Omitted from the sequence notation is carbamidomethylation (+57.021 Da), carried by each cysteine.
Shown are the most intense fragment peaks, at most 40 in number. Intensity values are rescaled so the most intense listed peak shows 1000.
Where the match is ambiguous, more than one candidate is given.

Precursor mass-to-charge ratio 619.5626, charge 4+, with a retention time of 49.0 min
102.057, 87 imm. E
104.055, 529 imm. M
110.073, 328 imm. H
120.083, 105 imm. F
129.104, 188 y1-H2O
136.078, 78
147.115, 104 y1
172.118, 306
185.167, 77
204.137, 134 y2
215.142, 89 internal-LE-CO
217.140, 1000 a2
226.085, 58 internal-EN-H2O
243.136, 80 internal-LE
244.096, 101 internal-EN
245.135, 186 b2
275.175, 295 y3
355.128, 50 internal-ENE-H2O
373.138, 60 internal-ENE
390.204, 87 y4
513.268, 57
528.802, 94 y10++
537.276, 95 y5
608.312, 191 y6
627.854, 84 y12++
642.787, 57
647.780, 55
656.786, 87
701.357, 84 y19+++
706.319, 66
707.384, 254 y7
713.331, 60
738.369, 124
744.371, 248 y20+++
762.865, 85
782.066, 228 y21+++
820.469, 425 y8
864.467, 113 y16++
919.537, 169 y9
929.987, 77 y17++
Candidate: MLENEMSKEEPTHVLVAFDAGK
Chance of being right: 99%
PTMs: none; Calculated mass: 2474.1821 Da; Precursor mass error: +15.8 ppm; Share of listed intensity explained: 84%; Protein: DNA polymerase I (polA, A0AAW8R8W9); Location: 47-68

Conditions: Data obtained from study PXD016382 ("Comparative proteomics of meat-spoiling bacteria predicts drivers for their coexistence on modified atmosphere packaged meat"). Sample details: material: bacterial cells; medium: meat simulation medium; time: exponential growth phase. The enzyme used for digestion was trypsin. Fragmentation: HCD; instrument: Q Exactive HF-X.